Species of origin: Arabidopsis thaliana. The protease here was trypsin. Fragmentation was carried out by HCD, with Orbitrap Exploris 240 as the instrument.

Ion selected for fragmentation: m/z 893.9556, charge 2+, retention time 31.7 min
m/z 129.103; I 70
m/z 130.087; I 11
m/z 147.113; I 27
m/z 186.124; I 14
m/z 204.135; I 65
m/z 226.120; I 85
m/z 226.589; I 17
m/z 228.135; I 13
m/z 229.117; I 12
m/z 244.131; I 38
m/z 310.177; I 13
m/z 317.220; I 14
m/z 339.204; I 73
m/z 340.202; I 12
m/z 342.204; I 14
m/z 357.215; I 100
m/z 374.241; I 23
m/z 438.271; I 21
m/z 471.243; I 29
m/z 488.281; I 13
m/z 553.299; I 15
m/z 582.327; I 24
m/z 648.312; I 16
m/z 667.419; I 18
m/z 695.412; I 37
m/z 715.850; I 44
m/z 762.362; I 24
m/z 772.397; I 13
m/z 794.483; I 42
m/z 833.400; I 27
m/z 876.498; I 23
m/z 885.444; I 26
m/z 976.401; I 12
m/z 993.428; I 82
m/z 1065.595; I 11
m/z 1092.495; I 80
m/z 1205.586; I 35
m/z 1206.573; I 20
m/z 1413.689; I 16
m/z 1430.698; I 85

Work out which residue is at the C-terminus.
Lysine (K)

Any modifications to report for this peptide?
Yes. Reportable: carbamidomethylation on C8 and carbamidomethylation on C11.

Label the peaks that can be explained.
y1 +K at 147.11, y2 +G at 204.14, y3 +L at 317.22, y4 +G at 374.24, y5 +N at 488.28, y6 +C(cam) at 648.31, y7 +N at 762.36, y8 +A at 833.40, y9 +C(cam) at 993.43, y10 +V at 1092.50, y11 +I at 1205.59, y13 +PQ at 1430.70, y13^2 at 715.85, y14^2 +L at 772.40, b2 +KD at 244.13, b3 +L at 357.22, b5 +PQ at 582.33, b6 +I at 695.41, b7 +V at 794.48, y1-H2O at 129.10, y1-NH3 at 130.09, y2-H2O at 186.12, y9-NH3 at 976.40, b2-H2O at 226.12, b3-H2O at 339.20, a6 at 667.42, prec-NH3^2 at 885.44, int GLG at 228.14, int DL at 229.12, int PQIV at 438.27

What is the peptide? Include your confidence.
KDLPQIVC(cam)ANC(cam)NGLGK (0.98)

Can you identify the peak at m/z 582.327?
m/z 582.327, ion b5, the first 5 residues (KDLPQ), charge 1+.